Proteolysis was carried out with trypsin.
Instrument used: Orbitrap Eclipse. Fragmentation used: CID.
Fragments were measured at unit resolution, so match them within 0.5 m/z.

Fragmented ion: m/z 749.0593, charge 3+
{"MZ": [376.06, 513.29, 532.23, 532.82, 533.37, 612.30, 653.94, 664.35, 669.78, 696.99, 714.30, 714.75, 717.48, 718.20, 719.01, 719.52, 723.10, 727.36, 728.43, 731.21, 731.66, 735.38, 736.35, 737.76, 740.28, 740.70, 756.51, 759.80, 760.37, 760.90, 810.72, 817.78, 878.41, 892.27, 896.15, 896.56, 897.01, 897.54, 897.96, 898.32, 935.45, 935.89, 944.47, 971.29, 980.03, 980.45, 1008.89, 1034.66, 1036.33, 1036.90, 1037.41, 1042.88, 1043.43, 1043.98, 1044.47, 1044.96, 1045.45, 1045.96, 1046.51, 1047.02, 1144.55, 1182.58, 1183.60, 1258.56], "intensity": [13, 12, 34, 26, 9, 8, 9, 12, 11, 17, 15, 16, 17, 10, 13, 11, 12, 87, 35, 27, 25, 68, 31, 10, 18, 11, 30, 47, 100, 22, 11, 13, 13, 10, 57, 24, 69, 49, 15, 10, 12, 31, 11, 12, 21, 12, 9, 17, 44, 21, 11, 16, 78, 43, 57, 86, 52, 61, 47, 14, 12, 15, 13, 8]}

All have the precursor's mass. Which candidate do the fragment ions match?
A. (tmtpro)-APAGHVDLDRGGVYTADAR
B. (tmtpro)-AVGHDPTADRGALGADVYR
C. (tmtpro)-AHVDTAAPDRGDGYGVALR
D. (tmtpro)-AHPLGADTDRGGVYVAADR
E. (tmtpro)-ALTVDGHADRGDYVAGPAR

C fits best.

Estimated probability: 0.99
Identified fragments:
mz,ion
376.06,b1
513.29,b2
532.23,y10++
612.30,b3
669.78,b10++
717.48,y7-H2O
727.36,b4
728.43,b4 iso1
735.38,y7
736.35,y7 iso1
760.37,y15++
817.78,y16++
935.89,y18++
944.47,b16++
1036.33,b18++
1182.58,b9
1183.60,b9 iso1